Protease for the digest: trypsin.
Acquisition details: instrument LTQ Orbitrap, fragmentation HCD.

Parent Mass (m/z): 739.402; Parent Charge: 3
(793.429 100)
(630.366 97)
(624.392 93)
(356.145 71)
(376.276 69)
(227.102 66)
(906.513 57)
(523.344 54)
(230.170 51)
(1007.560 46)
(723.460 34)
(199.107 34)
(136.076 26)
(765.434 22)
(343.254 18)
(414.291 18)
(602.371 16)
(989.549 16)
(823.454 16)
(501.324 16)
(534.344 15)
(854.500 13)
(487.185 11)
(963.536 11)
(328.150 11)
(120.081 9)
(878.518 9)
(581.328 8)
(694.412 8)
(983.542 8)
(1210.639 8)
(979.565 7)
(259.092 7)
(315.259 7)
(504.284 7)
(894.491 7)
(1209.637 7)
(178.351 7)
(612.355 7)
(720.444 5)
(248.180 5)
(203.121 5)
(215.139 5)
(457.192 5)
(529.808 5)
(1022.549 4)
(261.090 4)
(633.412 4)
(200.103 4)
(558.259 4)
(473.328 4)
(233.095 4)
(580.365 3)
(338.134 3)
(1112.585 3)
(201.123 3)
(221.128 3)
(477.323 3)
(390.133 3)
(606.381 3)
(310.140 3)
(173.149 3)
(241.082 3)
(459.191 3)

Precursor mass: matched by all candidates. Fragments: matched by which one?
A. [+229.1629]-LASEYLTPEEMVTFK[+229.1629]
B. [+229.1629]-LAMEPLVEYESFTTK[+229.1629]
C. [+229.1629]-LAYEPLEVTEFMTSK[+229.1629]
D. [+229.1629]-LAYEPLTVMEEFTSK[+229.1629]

A, peptide [+229.1629]-LASEYLTPEEMVTFK[+229.1629].

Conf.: 99%
Matched peaks: b5 (793.429); b4 (630.366); y3 (624.392); internal PEE (356.145); y1 (376.276); internal PE (227.102); b6 (906.513); y2 (523.344); cleaved tag (230.170); b7 (1007.560); y4 (723.460); internal TP (199.107); immonium Y (136.076); a5 (765.434); b1 (343.254); b2 (414.291); a4 (602.371); b7-18 (989.549); b3 (501.324); y5 (854.500); internal PEEM (487.185); internal TPE (328.150); immonium F (120.081); a6 (878.518); y6 (983.542); y8 isotope (1210.639); a7 (979.565); internal EE (259.092); a1 (315.259); y8 (1209.637); b4-18 (612.355); internal LT (215.139); internal TPEE (457.192); internal EM (261.090); a3 (473.328); internal EM-28 (233.095); internal PEE-18 (338.134); y7 (1112.585); internal VT (201.123); internal EEM (390.133); y3-18 (606.381); internal TPE-18 (310.140); internal EE-18 (241.082)